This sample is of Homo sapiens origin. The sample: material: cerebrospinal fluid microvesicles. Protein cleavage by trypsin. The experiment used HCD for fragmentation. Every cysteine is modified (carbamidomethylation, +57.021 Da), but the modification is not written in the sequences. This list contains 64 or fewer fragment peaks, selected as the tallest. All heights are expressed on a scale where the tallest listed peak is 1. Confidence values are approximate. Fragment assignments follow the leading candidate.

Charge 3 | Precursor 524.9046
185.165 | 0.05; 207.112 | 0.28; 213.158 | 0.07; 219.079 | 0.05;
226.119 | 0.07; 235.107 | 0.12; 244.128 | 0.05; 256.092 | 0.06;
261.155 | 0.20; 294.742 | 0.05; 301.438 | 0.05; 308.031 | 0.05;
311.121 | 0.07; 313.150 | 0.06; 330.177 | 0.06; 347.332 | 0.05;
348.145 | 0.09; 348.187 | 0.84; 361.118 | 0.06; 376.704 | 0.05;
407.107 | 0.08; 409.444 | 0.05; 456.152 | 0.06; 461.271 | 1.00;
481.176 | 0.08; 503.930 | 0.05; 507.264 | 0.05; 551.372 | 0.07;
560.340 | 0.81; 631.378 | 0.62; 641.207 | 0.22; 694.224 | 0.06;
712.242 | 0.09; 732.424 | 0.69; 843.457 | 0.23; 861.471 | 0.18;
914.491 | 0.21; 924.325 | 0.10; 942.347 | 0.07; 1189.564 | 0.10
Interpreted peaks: y2 +NK (261.16); y3 +S (348.19); y4 +L (461.27); y5 +V (560.34); y6 +A (631.38); y7 +T (732.42); y8 +E (861.47); b2 +FS (235.11); b4 +MD (481.18); b5 +C (641.21); b6 +A (712.24); y2-NH3 (244.13); y3-H2O (330.18); y8-H2O (843.46); y9-H2O (914.49); y11-H2O (1189.56); b6-H2O (694.22); b8-H2O (924.33); a2 (207.11); int. VL-CO (185.17); int. VL (213.16); int. SM (219.08); int. CAE (361.12); int. MDC (407.11)
Possible peptides: {"FSMDCAETAVLSNK": 0.99}
PTMs: only the fixed ones
Chemical formula: C65H105N17O24S2
Calculated mass: 1571.6960 Da
Mass error: -2.5 ppm
Matched intensity: 87%
Organism: Homo sapiens
Neutral mass: 1571.692 Da
Residues whose order the peaks leave open: F1-S2, M3-D4, N13-K14